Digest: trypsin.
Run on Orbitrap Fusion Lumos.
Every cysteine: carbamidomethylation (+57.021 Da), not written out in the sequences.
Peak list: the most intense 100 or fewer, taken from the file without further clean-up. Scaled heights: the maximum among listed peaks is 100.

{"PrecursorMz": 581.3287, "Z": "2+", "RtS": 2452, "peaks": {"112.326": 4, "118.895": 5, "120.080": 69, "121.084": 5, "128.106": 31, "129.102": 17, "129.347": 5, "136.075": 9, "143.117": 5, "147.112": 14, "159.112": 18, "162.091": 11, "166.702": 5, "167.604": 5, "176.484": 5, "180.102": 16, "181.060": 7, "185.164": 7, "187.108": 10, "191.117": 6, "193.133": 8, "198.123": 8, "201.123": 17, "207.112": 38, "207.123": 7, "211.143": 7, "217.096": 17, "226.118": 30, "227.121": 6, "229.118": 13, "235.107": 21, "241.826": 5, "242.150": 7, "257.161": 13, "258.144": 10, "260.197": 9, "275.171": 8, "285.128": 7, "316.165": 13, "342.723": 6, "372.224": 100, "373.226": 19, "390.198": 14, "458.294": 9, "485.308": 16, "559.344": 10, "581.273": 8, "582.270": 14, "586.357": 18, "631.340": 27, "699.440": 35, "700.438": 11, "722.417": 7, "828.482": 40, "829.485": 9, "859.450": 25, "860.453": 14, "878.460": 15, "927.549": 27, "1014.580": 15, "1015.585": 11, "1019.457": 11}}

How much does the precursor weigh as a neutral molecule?
First m/z − 1.00728, then × 2: 1160.643 Da.

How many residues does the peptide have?
10 residues.

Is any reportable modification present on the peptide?
No modifications to list.

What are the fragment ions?
147.112 = y1 +K, 275.171 = y2 +Q, 372.224 = y3 +P, 485.308 = y4 +L, 586.357 = y5 +T, 699.440 = y6 +L, 828.482 = y7 +E, 927.549 = y8 +V, 1014.580 = y9 +S, 235.107 = b2 +FS, 129.102 = y1-18, 257.161 = y2-18, 258.144 = y2-17, 217.096 = b2-18, 316.165 = b3-18, 207.112 = a2, 159.112 = int SV-28, 187.108 = int SV, 198.123 = int PQ-28, 201.123 = int VE-28, 211.143 = int LP, 226.118 = int PQ, 229.118 = int VE, 120.080 = imm. F, 121.084 = imm. F iso1, 227.121 = int PQ iso1, 373.226 = y3 iso1, 700.438 = y6 iso1, 829.485 = y7 iso1, 1015.585 = y9 iso1

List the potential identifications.
1. FSVELTLPQK	very strong, 99%

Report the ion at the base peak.
The ion y3 gives the peak at m/z 372.224; it corresponds to the last 3 residues (PQK), charge 1+.

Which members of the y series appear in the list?
y1, y2, y3, y4, y5, y6, y7, y8 and y9.